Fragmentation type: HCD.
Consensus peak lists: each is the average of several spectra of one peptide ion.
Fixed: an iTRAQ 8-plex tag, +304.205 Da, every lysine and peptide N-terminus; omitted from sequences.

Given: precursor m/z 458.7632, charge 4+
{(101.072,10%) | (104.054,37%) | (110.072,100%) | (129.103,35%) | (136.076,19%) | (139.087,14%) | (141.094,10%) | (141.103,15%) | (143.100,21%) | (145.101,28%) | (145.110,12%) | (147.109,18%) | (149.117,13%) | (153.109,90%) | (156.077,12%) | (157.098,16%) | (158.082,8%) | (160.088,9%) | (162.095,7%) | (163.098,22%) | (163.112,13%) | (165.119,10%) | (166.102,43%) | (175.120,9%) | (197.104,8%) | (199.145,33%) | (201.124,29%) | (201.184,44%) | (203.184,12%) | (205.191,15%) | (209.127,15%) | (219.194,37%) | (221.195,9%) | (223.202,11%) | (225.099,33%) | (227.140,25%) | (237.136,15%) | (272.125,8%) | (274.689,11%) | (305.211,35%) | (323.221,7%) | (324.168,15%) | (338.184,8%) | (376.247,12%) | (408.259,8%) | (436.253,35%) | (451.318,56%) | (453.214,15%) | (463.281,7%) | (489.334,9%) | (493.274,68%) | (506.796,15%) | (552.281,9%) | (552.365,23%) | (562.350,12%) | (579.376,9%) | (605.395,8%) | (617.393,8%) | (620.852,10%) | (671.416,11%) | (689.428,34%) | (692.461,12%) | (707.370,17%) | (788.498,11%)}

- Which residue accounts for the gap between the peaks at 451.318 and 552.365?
  Observed 101.047, residue mass 101.048, matched to threonine (T).

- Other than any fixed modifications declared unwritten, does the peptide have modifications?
  No reportable modification.

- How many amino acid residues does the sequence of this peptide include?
  A total of 11 residues.

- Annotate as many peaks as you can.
  104.054 immonium M; 110.072 immonium H; 272.125 int(GVD); 305.211 cleaved tag; 324.168 int(SHV); 338.184 int(ISH); 408.259 a1; 436.253 b1; 451.318 y1; 453.214 int(DISH); 463.281 y5++; 493.274 b2; 506.796 y6++; 552.365 y2; 620.852 y8++; 671.416 y3-H2O; 689.428 y3; 707.370 b4; 788.498 y4

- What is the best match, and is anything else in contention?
  1. MGVDISHVHTK - 99%

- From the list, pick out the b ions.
  b1, b2 and b4.